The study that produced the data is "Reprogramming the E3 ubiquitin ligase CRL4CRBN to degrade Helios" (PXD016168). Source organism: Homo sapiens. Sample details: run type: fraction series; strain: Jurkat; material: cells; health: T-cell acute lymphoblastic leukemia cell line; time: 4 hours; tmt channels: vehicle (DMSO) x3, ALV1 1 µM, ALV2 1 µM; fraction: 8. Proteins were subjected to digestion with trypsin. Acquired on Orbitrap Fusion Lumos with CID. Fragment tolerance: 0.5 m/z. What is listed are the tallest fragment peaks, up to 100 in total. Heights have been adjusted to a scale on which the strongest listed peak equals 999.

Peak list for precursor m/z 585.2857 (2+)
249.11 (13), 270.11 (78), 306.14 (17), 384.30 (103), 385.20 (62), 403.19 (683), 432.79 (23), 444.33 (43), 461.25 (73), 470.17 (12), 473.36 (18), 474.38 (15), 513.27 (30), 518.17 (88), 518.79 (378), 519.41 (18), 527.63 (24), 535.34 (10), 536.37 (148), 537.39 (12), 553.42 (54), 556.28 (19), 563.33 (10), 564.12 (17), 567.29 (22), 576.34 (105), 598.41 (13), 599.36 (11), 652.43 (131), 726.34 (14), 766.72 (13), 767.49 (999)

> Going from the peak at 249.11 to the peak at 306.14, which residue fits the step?
Delta = 57.03; match: glycine (G) (residue mass 57.02).

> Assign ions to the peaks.
| m/z | ion |
|---|---|
| 249.11 | y2 |
| 306.14 | y3 |
| 403.19 | y4 |
| 518.17 | y5 |
| 444.33 | b2 |
| 652.43 | b4 |
| 767.49 | b5 |
| 384.30 | b5^2 |
| 432.79 | b6^2 |
| 461.25 | b7^2 |
| 518.79 | b8^2 |
| 553.42 | a3 |
| 576.34 | prec-H2O^2 |

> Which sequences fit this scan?
(tmt)-TLHADPGDD, very strong

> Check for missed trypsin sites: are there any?
No, none.

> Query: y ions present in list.
y2, y3, y4 and y5.

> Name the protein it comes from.
GEM-interacting protein (GMIP, Q9P107), residues 649 to 657.

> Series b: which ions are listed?
b2, b4, b5, b6, b7 and b8.